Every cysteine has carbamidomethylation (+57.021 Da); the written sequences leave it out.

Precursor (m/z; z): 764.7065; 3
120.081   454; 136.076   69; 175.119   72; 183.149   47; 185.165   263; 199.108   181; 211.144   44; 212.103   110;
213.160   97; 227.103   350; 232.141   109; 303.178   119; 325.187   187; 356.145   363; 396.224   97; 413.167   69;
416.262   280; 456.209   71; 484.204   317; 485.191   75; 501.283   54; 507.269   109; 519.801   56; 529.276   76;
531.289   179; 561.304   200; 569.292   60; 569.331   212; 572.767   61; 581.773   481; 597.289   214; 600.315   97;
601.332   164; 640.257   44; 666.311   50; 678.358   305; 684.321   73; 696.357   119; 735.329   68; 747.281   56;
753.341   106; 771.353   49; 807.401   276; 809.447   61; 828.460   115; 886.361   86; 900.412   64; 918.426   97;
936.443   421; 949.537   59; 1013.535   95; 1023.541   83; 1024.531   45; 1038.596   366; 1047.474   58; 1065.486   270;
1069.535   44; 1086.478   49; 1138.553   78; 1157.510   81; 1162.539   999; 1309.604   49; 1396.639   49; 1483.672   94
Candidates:
1. VIPEEGAISSFPEEEFDLAGR (0.99)
Molecular formula: C102H154N24O36 | Theoretical neutral mass: 2291.0958 Da | Precursor error: +0.8 ppm | Share of listed intensity explained: 68% | Bond coverage: 15 of 20 | Observed mass: 2291.098 Da | Residues the ladder does not order: V1-I2, P3-A7
Assigned peaks: 1162.54: y(10) | 581.77: y(10)^2+ | 120.08: imm. F | 936.44: y(8) | 356.15: internal PEE | 227.10: internal PE | 484.20: internal PEEGA | 678.36: y(6) | 416.26: y(4) | 807.40: y(7) | 1065.49: y(9) | 185.17: a(2) | 597.29: internal PEEGAI | 199.11: internal PE-28 | 531.29: y(5) | 303.18: y(3) | 696.36: b(7) | 232.14: y(2) | 213.16: b(2) | 918.43: y(8)-18 | 1483.67: y(13) | 485.19: internal PEEE | 175.12: y(1) | 413.17: internal PEEG | 572.77: y(10)-18^2+ | 809.45: b(8) | 1047.47: y(9)-18 | 747.28: internal PEEEFD | 1309.60: y(11) | 1396.64: y(12) | 183.15: internal IP-28 | 211.14: internal IP

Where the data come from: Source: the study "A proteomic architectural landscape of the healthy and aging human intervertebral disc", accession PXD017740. The biological source of the sample is Homo sapiens. The sample: material: intervertebral disc; extract: 4M guanidine hydrochloride extract, tryptic peptides; fraction: high pH reversed-phase fraction 2. The digest was prepared with trypsin. The peptide ions were fragmented by HCD; the mass spectrometer was Orbitrap Fusion Lumos.